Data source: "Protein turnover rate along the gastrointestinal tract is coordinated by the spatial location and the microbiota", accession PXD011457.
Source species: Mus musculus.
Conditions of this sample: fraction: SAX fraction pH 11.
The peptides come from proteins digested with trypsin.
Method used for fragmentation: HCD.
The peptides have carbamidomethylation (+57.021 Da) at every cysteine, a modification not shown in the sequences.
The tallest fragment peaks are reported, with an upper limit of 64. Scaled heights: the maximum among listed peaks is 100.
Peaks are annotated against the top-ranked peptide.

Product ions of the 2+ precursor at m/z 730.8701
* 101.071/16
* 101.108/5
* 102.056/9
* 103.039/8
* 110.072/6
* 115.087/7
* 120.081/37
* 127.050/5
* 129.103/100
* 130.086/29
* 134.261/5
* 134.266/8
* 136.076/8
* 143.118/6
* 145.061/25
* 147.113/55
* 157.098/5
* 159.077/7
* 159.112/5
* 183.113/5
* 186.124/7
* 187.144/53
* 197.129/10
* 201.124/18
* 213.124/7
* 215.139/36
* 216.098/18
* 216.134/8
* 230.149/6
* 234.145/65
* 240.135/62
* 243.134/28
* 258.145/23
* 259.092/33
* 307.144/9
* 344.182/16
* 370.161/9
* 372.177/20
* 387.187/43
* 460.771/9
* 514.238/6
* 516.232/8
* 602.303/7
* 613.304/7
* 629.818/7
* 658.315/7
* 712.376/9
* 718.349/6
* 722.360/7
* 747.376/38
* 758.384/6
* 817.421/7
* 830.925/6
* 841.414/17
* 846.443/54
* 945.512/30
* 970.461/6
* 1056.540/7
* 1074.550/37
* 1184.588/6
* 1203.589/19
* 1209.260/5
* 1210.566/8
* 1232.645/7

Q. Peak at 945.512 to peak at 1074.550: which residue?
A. The residue matching the gap of 129.038 is glutamate (E), residue mass 129.043.

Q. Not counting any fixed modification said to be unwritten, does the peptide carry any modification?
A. Affirmative: carbamylation on the N-terminus.

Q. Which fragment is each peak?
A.
147.11 → y1
234.15 → y2
747.38 → y7
846.44 → y8
945.51 → y9
1074.55 → y10
1203.59 → y11
602.30 → y11++
145.06 → b1
258.15 → b2
387.19 → b3
516.23 → b4
129.10 → y1-H2O
130.09 → y1-NH3
216.13 → y2-H2O
1056.54 → y10-H2O
240.14 → b2-H2O
1210.57 → b11-NH3
230.15 → a2
722.36 → p-NH3++
157.10 → int. VG
215.14 → int. IE-CO
243.13 → int. IE
259.09 → int. EE
372.18 → int. IEE
101.11 → immonium K
102.06 → immonium E

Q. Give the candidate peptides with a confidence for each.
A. [Carbamyl]-TIEEVVGRANDSK
Confidence: probable